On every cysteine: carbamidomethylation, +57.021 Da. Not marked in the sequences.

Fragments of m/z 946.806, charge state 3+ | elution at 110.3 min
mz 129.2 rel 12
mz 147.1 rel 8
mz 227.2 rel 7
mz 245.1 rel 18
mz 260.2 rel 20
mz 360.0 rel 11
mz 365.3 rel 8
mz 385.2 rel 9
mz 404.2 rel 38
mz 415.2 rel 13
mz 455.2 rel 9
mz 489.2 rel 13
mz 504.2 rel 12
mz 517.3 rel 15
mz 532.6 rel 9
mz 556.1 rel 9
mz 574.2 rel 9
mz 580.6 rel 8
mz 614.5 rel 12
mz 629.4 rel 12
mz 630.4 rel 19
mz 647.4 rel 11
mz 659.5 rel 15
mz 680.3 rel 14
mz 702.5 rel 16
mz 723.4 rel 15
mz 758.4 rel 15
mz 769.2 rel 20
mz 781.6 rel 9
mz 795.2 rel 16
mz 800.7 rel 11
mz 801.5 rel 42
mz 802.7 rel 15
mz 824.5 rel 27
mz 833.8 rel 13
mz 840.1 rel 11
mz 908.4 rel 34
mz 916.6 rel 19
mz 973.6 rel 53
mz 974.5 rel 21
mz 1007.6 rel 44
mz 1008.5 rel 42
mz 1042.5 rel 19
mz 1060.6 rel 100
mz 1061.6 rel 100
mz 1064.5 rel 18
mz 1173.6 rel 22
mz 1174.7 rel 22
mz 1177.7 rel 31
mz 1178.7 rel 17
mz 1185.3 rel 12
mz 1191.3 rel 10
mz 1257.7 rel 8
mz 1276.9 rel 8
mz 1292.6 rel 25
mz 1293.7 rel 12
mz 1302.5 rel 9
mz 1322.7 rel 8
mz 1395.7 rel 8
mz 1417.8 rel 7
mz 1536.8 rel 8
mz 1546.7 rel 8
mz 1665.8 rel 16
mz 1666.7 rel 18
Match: (ac)-ISLEHTGQVGLDEDEISGDGNLLGSIK, outside chance
Precursor neutral mass: 2837.396 Da
Fragment matches:
- 129.2: y(1)-H2O
- 147.1: y(1)
- 260.2: y(2)
- 404.2: y(4)
- 455.2: b(8) 2+
- 504.2: b(9) 2+
- 517.3: y(5)
- 630.4: y(6)
- 702.5: b(13)-H2O 2+
- 723.4: b(6)
- 769.2: b(14) 2+
- 801.5: y(8)
- 802.7: y(8) 13C
- 824.5: b(15)-H2O 2+
- 833.8: b(15) 2+
- 908.4: b(8)
- 916.6: y(9) or y(18) 2+
- 973.6: y(10)
- 974.5: y(10) 13C
- 1007.6: b(9)
- 1042.5: y(11)-H2O
- 1060.6: y(11)
- 1064.5: b(10)
- 1173.6: y(12)
- 1177.7: y(23) 2+ or b(11)
- 1292.6: b(12)
- 1293.7: b(12) 13C
- 1417.8: y(14)
- 1536.8: b(14)
- 1546.7: y(15)
- 1665.8: b(15)
- 1666.7: b(15) 13C

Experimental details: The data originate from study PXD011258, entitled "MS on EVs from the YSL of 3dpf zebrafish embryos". The analysed material came from Danio rerio. The sample: material: extracellular vesicles. The sample was digested using trypsin. Fragmentation: HCD; instrument: LTQ Orbitrap. Fragments were measured at unit resolution, so match them within 0.5 m/z.